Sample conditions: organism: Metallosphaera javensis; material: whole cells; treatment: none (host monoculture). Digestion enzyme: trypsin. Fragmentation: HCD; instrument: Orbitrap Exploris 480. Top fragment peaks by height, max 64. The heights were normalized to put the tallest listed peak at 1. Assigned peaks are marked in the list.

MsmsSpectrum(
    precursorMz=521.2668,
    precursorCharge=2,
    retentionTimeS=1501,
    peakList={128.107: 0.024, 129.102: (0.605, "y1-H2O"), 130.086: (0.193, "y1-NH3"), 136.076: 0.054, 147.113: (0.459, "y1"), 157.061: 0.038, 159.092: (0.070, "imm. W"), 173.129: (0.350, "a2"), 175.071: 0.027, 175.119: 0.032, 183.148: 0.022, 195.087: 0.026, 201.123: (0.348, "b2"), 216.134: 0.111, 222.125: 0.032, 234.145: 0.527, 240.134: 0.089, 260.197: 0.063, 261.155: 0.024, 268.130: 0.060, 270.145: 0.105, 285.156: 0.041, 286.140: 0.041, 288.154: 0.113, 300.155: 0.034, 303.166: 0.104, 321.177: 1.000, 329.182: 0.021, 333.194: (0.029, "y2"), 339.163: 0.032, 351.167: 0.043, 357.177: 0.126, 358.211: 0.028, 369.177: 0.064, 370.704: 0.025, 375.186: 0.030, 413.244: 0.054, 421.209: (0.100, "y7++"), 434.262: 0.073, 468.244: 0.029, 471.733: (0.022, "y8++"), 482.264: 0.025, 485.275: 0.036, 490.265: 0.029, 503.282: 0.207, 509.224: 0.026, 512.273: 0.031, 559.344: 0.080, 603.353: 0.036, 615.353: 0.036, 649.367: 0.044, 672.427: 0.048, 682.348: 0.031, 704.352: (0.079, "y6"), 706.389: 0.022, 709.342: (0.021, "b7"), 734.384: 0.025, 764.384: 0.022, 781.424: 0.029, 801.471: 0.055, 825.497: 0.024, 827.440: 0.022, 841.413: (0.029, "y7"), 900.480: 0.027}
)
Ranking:
* VTHGAGWWK - 99%
Chemical formula: C50H68N14O11 | Theoretical neutral mass: 1040.5192 Da | Mass error: -0.1 ppm | Matched intensity: 37% | Bond coverage: 5 of 8 | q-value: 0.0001 | Precursor neutral mass: 1040.519 Da